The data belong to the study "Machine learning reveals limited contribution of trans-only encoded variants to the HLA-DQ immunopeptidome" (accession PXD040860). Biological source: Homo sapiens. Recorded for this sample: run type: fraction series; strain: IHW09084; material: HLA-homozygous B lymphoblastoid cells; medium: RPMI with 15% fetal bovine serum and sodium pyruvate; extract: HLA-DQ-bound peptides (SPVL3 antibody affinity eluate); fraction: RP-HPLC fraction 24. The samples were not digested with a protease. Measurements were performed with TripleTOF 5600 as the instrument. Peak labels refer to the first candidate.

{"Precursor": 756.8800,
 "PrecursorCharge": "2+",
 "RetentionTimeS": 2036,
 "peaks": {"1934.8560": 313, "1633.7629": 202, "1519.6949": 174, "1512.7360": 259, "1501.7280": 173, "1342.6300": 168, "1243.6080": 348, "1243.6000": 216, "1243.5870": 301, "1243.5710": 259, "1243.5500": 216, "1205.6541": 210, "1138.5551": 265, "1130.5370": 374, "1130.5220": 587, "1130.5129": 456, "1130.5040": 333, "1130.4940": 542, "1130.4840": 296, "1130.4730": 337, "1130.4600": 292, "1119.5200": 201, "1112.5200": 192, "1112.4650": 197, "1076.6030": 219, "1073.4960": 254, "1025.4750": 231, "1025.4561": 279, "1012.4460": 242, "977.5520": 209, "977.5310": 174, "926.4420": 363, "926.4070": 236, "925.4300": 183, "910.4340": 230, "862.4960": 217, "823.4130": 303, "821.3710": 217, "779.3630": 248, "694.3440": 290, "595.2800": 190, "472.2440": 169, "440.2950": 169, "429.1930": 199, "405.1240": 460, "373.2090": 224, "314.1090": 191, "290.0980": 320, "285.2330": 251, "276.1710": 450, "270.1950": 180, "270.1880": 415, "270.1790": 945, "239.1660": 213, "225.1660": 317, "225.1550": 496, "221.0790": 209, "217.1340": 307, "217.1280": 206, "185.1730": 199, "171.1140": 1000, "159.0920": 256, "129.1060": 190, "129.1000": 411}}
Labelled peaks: y2 221.08; y8 926.41; y9 1073.50; y10 1130.50; y11 1243.59; y12 1342.63; b2 171.11; b3 270.18; b5 440.30; b9 977.55; b10 1076.60; b11 1205.65; y3-H2O 290.10; KDVE internal 472.24
Proposed sequence: VAVIGFFKDVESDS
Confidence in the match: 0.99
Modified residues: none; Theoretical neutral mass: 1511.7508 Da; Mass error: -3.5 ppm; Intensity explained: 25%; Backbone bonds with an ion: 9 of 13; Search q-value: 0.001; Species: Homo sapiens; Measured neutral mass: 1511.745 Da; Order not shown by the fragments: V1-A2, F7-D9, D13-S14